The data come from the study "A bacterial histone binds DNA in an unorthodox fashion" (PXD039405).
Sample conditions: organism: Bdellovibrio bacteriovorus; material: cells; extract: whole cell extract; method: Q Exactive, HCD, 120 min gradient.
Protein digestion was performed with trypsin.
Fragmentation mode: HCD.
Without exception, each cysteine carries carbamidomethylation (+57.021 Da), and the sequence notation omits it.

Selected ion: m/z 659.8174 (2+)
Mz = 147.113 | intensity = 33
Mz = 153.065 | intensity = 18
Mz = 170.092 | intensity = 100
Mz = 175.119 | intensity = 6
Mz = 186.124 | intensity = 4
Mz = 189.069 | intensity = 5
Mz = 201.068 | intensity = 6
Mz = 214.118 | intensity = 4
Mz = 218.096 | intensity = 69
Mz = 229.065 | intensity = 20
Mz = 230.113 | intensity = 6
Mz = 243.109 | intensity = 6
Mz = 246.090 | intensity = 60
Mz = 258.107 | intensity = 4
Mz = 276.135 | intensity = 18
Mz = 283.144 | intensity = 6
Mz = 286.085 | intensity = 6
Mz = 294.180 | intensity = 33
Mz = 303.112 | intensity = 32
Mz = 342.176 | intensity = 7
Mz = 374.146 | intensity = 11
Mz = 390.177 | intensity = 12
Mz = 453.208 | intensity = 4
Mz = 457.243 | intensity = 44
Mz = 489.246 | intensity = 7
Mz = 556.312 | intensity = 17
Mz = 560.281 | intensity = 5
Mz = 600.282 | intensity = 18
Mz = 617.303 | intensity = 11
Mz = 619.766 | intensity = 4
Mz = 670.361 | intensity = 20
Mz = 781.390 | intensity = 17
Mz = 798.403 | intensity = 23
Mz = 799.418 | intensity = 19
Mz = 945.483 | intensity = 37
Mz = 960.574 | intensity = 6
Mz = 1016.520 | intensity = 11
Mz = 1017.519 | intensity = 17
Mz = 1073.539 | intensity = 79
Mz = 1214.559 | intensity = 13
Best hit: NMGAFQNVYFK [99%]
Chemical formula: C61H87N15O16S | Calculated mass: 1317.6176 Da | Mass error: +2.0 ppm | Share of listed intensity explained: 67% | Order not fixed by the main ion series: N1-M2, F5-Q6
Labelled peaks:
mz,ion
147.113,y1
294.180,y2
457.243,y3
556.312,y4
670.361,y5
945.483,y7
1016.520,y8
1073.539,y9
246.090,b2
303.112,b3
374.146,b4
781.390,y6-NH3
229.065,b2-NH3
286.085,b3-NH3
218.096,a2
186.124,internal NV-CO
189.069,internal MG
214.118,internal NV
243.109,internal QN
276.135,internal FQ
342.176,internal QNV
390.177,internal FQN
489.246,internal FQNV